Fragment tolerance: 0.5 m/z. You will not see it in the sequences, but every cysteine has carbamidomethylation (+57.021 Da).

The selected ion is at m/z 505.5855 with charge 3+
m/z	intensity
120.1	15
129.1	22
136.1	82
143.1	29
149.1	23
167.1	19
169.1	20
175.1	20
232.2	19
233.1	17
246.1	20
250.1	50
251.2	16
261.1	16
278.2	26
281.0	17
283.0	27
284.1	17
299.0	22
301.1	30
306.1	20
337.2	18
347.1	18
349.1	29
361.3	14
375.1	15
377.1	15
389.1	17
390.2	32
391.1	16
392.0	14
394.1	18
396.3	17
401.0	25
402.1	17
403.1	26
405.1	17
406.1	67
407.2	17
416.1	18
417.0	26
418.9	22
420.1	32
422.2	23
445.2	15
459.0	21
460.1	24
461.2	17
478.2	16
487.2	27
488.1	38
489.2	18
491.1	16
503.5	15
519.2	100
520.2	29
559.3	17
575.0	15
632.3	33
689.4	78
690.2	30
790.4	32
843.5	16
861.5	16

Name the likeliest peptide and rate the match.
NYAAAYATGLLCAR (very high, 99%)

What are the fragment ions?
  175.1 y1 +R
  246.1 y2 +A
  406.1 y3 +C
  519.2 y4 +L
  632.3 y5 +L
  689.4 y6 +G
  790.4 y7 +T
  861.5 y8 +A
  349.1 b3 +NYA
  420.1 b4 +A
  389.1 y3-NH3
  261.1 b2-NH3
  403.1 b4-NH3
  250.1 a2
  136.1 immonium Y
  407.2 y3 M+1
  520.2 y4 M+1
  690.2 y6 M+1

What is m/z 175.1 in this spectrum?
At m/z 175.1: y1, corresponding to the last residue (R), charge 1+.

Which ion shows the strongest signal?
mz=519.2; ion=y4; description=the last 4 residues (LCAR), charge 1+